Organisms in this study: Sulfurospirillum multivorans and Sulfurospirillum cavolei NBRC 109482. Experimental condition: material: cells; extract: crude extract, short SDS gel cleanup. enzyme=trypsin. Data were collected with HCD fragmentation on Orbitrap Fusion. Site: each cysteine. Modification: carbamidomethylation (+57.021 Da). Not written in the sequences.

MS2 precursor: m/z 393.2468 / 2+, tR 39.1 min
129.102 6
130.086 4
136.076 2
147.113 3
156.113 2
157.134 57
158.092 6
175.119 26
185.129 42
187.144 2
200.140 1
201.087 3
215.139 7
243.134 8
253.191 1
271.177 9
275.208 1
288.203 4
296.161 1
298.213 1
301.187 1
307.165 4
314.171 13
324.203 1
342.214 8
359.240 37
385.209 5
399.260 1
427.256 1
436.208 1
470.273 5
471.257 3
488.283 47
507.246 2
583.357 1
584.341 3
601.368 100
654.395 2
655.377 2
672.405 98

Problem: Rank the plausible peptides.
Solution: IALEALR, probability 0.99

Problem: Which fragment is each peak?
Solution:
175.119	y1+
288.203	y2+
359.240	y3+
488.283	y4+
601.368	y5+
301.187	y5++
672.405	y6+
185.129	b2+
298.213	b3+
427.256	b4+
158.092	y1-NH3+
271.177	y2-NH3+
342.214	y3-NH3+
470.273	y4-H2O+
471.257	y4-NH3+
583.357	y5-H2O+
584.341	y5-NH3+
654.395	y6-H2O+
655.377	y6-NH3+
157.134	a2+
399.260	a4+
201.087	EA internal
215.139	LE-CO internal
243.134	LE internal
296.161	ALE-H2O internal
314.171	ALE internal
385.209	ALEA internal

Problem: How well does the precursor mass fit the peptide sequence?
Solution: theoretical_mz=393.2476; error=-2.1 ppm.

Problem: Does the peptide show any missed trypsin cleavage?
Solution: No site was missed.

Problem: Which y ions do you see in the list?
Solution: y1, y2, y3, y4, y5 and y6.

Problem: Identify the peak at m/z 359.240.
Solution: The ion observed at m/z 359.240 is y3+. It represents the last 3 residues (ALR), charge 1+.